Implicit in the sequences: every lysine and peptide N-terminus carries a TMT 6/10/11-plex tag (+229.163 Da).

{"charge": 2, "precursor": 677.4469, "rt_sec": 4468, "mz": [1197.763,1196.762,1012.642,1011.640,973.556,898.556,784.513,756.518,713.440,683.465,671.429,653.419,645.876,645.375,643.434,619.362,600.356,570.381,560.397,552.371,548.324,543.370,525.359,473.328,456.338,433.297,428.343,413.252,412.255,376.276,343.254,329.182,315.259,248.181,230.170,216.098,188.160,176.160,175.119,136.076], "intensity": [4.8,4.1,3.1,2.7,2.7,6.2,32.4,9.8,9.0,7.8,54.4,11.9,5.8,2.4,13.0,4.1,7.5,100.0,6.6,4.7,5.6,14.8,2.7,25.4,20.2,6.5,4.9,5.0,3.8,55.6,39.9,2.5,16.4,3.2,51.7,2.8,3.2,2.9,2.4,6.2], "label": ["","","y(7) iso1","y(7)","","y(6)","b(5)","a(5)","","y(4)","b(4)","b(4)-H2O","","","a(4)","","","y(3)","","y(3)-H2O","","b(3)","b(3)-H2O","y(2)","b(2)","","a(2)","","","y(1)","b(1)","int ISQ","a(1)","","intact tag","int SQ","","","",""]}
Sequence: LISQIPPK
Estimated confidence: 99%
Formula: C58[13C]8H114N12[15N]2O15
Precursor error: -0.3 ppm
Taxon: Drosophila melanogaster
Measured neutral mass: 1352.879 Da
Order taken from the database: none

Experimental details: Sampled organism(s): Drosophila melanogaster. The sample: run type: fraction series; strain: w1118; material: thorax (skeletal muscle), male; mixed conditions: age 1 week and 8 weeks; fraction: 12. Digested with trypsin. Instrument: Orbitrap Fusion; fragmentation: HCD.